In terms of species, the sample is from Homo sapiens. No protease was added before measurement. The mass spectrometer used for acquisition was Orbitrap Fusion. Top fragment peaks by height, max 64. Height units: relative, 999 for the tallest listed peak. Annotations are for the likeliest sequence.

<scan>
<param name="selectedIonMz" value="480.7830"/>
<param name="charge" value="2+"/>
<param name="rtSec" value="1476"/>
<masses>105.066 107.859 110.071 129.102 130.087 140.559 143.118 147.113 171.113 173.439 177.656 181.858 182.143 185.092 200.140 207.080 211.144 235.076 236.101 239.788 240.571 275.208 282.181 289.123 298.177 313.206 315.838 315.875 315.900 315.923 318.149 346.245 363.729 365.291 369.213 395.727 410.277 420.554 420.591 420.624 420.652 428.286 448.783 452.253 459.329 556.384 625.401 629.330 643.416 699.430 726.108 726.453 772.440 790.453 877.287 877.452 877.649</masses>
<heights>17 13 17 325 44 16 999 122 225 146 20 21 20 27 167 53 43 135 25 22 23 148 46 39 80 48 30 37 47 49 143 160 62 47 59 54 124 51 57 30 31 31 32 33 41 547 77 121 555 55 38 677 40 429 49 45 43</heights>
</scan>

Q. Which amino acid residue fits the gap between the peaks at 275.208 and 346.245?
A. The interval measures 71.037 and matches alanine (A), residue mass 71.037.

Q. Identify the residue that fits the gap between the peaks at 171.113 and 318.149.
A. A gap of 147.036 fits methionine (M) with oxidation, residue mass 147.035.

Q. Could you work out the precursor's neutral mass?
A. 959.551 Da, obtained as 2 × (m/z − 1.00728).

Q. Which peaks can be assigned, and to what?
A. 147.113 (y1 +K) | 275.208 (y2 +K) | 346.245 (y3 +A) | 459.329 (y4 +L) | 556.384 (y5 +P) | 643.416 (y6 +S) | 790.453 (y7 +M(ox)) | 395.727 (y7^2) | 171.113 (b2 +GI) | 318.149 (b3 +M(ox)) | 129.102 (y1-H2O) | 130.087 (y1-NH3) | 625.401 (y6-H2O) | 313.206 (y6-H2O^2) | 726.453 (y7-CH4SO) | 772.440 (y7-H2O) | 363.729 (y7-CH4SO^2) | 143.118 (a2) | 448.783 (precursor-CH4SO^2) | 185.092 (int(SP)) | 200.140 (int(AK)) | 207.080 (int(M(ox)S-CO)) | 211.144 (int(PL)) | 235.076 (int(M(ox)S)) | 282.181 (int(PLA)) | 298.177 (int(SPL)) | 369.213 (int(SPLA)) | 410.277 (int(PLAK))

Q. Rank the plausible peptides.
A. GIM(ox)SPLAKK
Estimated confidence: secure, 99%
Competing matches: none found

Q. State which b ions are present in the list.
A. b2 and b3.